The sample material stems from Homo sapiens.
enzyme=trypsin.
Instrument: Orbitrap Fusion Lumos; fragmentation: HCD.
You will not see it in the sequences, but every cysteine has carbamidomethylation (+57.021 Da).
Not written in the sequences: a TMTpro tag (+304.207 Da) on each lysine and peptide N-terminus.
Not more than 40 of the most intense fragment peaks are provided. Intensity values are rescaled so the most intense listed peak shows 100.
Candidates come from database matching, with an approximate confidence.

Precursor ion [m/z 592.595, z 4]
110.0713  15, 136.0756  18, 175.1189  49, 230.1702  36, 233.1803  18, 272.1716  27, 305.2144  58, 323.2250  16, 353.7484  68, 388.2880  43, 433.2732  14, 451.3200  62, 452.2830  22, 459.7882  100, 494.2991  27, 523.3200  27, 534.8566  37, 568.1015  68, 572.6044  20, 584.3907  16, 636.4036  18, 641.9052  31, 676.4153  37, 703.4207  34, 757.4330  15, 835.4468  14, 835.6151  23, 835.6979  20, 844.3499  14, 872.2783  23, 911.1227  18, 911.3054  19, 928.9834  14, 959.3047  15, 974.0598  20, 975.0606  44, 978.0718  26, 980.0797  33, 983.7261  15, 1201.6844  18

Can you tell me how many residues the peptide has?
Number of residues: 12.

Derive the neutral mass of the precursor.
(m/z − 1.00728) × 4 = 2366.351 Da.

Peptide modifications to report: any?
Yes, report phosphorylation on S7.

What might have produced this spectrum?
FALKVDS[Phospho]PDVKR
ID confidence: 99%

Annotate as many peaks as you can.
y1 175.1189 | y3 2+ 353.7484 | y5 2+ 459.7882 | b1 452.2830 | b2 523.3200 | b3 636.4036 | b4 2+ 534.8566 | b5 2+ 584.3907 | b6 2+ 641.9052 | y6-H3PO4 2+ 494.2991 | y8-H3PO4 1201.6844 | b7-H3PO4 2+ 676.4153 | precursor-H3PO4 4+ 568.1015 | tag ion 305.2144

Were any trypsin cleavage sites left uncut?
The chain stayed uncut after K4 and K11, which makes 2.